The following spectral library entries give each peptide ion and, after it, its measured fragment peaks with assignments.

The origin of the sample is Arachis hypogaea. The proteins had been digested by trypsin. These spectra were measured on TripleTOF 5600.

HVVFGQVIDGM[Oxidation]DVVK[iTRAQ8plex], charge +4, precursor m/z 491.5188
110.070 0.37 imm. H;
129.102 0.15;
136.073 0.19;
145.099 0.19;
145.108 0.19;
153.105 0.24;
183.115 0.18;
201.179 0.53;
203.185 0.14;
205.190 0.20;
209.140 0.37 a2;
219.184 0.27;
219.199 0.18;
237.132 0.46 b2;
305.197 0.10;
305.213 0.14 cleaved tag;
316.100 0.33;
318.196 0.35 b3-H2O;
320.093 0.16 DGM[Oxidation] internal;
323.227 0.13;
333.156 0.11 FGQ internal;
334.114 0.11;
336.202 0.44 b3;
342.152 0.13;
362.234 0.16;
384.200 0.11;
385.129 0.13;
404.285 0.17;
418.290 0.14;
420.247 0.17;
431.117 0.11;
434.266 0.12;
436.218 0.11;
436.244 0.08;
449.140 0.13;
451.316 1.00 y1;
451.343 0.09;
476.270 0.12;
483.270 0.34 b4;
484.197 0.11;
502.194 0.11;
503.285 0.10;
508.333 0.08;
510.326 0.10;
533.310 0.10;
537.276 0.10;
540.286 0.29 b5;
548.204 0.11;
550.361 0.10;
550.384 0.57 y2;
557.320 0.27;
563.312 0.08;
640.355 0.15 a6;
668.322 0.22;
668.346 0.38 b6;
668.364 0.34;
721.378 0.14;
750.402 0.11;
767.415 0.12 b7;
767.443 0.11;
768.424 0.16;
866.500 0.13;
995.552 0.11;
1471.856 0.23
Confidence: firm